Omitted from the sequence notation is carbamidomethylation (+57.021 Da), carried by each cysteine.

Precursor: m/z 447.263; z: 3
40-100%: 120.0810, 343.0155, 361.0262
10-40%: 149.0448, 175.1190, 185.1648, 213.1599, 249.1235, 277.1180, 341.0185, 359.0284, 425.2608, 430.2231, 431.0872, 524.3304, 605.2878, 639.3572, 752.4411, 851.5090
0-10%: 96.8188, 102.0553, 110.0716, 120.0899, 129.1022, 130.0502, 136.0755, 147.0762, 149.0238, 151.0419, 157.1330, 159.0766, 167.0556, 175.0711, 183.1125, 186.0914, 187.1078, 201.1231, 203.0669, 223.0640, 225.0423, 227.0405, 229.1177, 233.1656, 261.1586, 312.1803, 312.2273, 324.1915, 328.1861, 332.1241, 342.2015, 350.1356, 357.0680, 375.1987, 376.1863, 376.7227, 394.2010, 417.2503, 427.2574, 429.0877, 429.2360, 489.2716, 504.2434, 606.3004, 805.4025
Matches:
* FEVIVLDVLHR (prob. 99%)
PTMs: none; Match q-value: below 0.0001; Protein's organism: Escherichia coli; Observed mass: 1338.767 Da; Order taken from the database: F1-E2
Annotated peaks: 102.0553 -> Imm-E; 110.0716 -> Imm-H; 120.0810 -> Imm-F; 175.1190 -> y1+; 249.1235 -> a2+; 277.1180 -> b2+; 312.1803 -> y2+; 312.2273 -> VIV internal; 324.1915 -> EVI-H2O internal; 328.1861 -> VLD internal; 342.2015 -> EVI internal; 376.1863 -> b3+; 376.7227 -> y6++; 417.2503 -> y7-H2O++; 425.2608 -> y3+; 427.2574 -> VLDV internal; 489.2716 -> b4+; 524.3304 -> y4+; 639.3572 -> y5+; 752.4411 -> y6+; 851.5090 -> y7+

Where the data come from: The biological material was derived from Escherichia coli. Conditions of this sample: strain: K-12; material: cell pellet; medium: M9 minimal medium with glucose. The protein sample was treated with trypsin for digestion. Spectra were acquired by HCD fragmentation; the instrument was Q Exactive Plus.